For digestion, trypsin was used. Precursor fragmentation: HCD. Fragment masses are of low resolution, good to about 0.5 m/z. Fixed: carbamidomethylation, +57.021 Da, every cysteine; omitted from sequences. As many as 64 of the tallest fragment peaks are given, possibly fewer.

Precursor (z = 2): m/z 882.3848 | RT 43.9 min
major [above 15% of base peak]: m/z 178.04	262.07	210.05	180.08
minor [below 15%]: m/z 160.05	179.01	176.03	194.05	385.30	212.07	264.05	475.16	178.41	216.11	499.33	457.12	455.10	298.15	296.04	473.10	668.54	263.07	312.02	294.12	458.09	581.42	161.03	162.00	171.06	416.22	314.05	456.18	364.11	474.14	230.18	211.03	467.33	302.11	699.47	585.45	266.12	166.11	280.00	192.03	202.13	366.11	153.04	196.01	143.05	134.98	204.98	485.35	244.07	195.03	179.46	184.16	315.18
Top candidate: ADQFANEWGQSGKDPN
Est. probability: 0.35
Measured neutral mass: 1762.755 Da
What each peak is: 212.07 is y2-H2O | 298.15 is b3-NH3 | 473.10 is y4 | 474.14 is y4+i